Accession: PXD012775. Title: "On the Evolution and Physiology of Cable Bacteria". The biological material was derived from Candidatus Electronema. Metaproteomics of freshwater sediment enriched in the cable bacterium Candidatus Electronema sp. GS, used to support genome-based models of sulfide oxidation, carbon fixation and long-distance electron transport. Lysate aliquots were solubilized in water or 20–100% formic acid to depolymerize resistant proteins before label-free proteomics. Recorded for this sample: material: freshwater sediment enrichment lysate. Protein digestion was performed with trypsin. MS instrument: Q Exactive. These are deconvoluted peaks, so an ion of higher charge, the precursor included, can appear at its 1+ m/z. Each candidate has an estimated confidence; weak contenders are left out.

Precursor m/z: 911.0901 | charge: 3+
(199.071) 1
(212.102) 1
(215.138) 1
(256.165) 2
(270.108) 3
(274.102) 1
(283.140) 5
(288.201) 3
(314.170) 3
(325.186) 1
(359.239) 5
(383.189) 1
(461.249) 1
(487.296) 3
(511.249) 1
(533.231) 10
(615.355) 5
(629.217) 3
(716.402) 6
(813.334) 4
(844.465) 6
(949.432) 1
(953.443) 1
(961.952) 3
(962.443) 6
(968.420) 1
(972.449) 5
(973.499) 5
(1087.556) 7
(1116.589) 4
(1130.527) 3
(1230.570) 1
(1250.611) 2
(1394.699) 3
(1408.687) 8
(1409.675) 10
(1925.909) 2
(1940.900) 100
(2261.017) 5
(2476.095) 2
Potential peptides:
#1 ALASEGFDPGQIDGTYNEQTQQALR with a sodium ion in place of a proton (+21.982 Da) (unlocalised) (probable, 90%)
From protein: Peptidoglycan binding domain-containing protein (CDV28_10443, A0A521G3U6) | Position in protein: 383-407 | Precursor neutral mass: 2730.248 Da
Fragment annotation:
mz,ion
256.165,b3
270.108,int(DPG)
274.102,int(SEG)
283.140,int(PGQ)
288.201,y2
325.186,b4-H2O
359.239,y3
487.296,y4
511.249,b6-H2O
533.231,int(PGQID[Cation:Na])
615.355,y5
716.402,y6
844.465,y7
961.952,y17-H2O++
962.443,y17-NH3++
973.499,y8
1087.556,y9
1250.611,y10
1408.687,y12
1940.900,y17
2476.095,y22